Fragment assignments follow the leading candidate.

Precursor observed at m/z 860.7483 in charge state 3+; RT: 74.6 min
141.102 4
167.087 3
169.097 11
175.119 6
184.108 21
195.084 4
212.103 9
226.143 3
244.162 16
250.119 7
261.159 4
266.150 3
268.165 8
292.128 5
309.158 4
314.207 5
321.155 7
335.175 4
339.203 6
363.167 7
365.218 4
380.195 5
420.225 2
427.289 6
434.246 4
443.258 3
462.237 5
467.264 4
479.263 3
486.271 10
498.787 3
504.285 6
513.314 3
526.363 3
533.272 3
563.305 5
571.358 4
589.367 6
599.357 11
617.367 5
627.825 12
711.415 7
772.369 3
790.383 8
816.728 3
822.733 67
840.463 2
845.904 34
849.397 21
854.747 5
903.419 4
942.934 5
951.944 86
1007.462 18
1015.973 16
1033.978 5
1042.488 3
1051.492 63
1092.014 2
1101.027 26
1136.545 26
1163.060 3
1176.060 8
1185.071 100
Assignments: int(PA-CO) = 141.10; int(PA) = 169.10; y1 = 175.12; a2 = 184.11; b2 = 212.10; int(PPA) = 266.15; int(PAV) = 268.17; b3-NH3 = 292.13; b3 = 309.16; int(PAVA) = 339.20; b4-NH3 = 363.17; int(PPAV) = 365.22; b4 = 380.20; b5-NH3 = 462.24; int(PAVAQ) = 467.26; b5 = 479.26; y9^2 = 498.79; y5 = 513.31; b6-NH3 = 533.27; y10^2 = 563.31; y11^2 = 627.83; y7 = 711.42; y14^2 = 772.37; y22^3 = 790.38; y23^3 = 822.73; y8 = 840.46; y15^2 = 845.90; p-H2O^3 = 854.75; y16^2 = 903.42; y17-H2O^2 = 942.93; y17^2 = 951.94; y18-NH3^2 = 1007.46; y18^2 = 1015.97; y19-H2O^2 = 1042.49; y19^2 = 1051.49; y20-H2O^2 = 1092.01; y20^2 = 1101.03; y21^2 = 1136.55; y22-H2O^2 = 1176.06; y22^2 = 1185.07
Ranking:
1) NPPAVAQPDFSSDEEREPTPIGAR [confident]
Calculated mass: 2579.2252 Da | Precursor error: -0.8 ppm | Bonds covered: 17 of 23 | Precursor neutral mass: 2579.223 Da | Residues the ladder does not order: S11-D13, P18-T19, P20-A23

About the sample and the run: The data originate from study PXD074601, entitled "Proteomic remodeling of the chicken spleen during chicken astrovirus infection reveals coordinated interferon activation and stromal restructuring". organism=Gallus gallus. Experimental condition: strain: specific-pathogen-free White Leghorn; material: spleen; time: 4 days post-infection. Digestion of the proteins employed trypsin. The measurements were made on Q Exactive.